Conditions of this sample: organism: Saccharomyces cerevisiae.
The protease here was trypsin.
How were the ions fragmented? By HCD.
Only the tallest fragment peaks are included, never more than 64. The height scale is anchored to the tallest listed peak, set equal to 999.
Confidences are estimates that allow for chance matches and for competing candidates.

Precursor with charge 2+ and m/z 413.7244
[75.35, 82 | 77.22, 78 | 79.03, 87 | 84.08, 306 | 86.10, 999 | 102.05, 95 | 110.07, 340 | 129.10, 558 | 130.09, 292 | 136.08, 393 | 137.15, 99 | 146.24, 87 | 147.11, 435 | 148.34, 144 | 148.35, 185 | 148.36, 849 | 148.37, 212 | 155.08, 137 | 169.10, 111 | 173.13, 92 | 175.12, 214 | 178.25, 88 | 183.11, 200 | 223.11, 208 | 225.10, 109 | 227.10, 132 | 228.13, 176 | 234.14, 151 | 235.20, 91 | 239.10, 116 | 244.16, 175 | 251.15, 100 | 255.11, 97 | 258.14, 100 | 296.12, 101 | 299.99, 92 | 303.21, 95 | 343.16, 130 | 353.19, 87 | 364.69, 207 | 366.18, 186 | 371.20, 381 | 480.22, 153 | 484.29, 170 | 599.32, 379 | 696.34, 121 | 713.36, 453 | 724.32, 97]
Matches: {"LNDIHSK": "99%"}
Formula: C35H59N11O12
Precursor error: -0.3 ppm
Share of listed intensity explained: 53%
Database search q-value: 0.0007
Neutral mass: 825.434 Da
Stretches of unproven order: none
Interpreted peaks:
ion	m/z
imm(K-NH3)	84.08
imm(L/I)	86.10
imm(H)	110.07
y1-H2O	129.10
y1-NH3	130.09
y1	147.11
internal HS	225.10
b2	228.13
y2	234.14
internal IH	251.15
b3	343.16
y3-H2O	353.19
internal DIH	366.18
y3	371.20
internal NDIH	480.22
y4	484.29
y5	599.32
y6	713.36